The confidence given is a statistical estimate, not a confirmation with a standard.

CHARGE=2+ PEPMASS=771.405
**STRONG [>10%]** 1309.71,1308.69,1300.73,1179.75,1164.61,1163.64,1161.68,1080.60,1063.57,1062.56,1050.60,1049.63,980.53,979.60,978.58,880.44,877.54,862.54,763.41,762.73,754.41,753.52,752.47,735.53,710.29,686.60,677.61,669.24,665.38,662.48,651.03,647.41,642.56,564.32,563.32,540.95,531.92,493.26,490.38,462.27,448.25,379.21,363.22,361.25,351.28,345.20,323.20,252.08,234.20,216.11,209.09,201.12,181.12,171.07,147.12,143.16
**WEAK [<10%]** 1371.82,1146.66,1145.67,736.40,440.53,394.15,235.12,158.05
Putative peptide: AVAHNATSQVTVESK
How sure: very high
Formula: C64H108N20O24
Calculated mass: 1540.7845 Da
Intensity explained: 73%
Cleavages seen: 13 of 14
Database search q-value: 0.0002
From protein: REH2 DRSM domain-containing protein (Tb03.26J7.370, Q580M1)
Protein's organism: Trypanosoma brucei
Matched peaks: y1 at 147.12; y2 at 234.20; y3 at 363.22; y4 at 462.27; y5 at 563.32; y6 at 662.48; y8 at 877.54; y9 at 978.58; y10 at 1049.63; y11 at 1163.64; y12 at 1300.73; y12^2 at 651.03; y13 at 1371.82; y13^2 at 686.60; b2 at 171.07; b4 at 379.21; b5 at 493.26; b7 at 665.38; b8 at 752.47; b9 at 880.44; b10 at 979.60; b11 at 1080.60; b11^2 at 540.95; b12 at 1179.75; b13 at 1308.69; y2-H2O at 216.11; y3-H2O at 345.20; b4-H2O at 361.25; b7-H2O at 647.41; b9-H2O at 862.54; b11-H2O at 1062.56; b12-H2O at 1161.68; a2 at 143.16; a4 at 351.28; precursor-H2O^2 at 762.73; b10 iso1 at 980.53; y10 iso1 at 1050.60; y11 iso1 at 1164.61; b13 iso1 at 1309.71

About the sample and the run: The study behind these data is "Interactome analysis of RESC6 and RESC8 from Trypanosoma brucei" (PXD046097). Sample species: Trypanosoma brucei. Proteolysis was carried out with trypsin. Instrument and fragmentation method: Orbitrap Fusion Lumos, HCD. Low-resolution MS/MS; allow 0.5 m/z on fragment masses.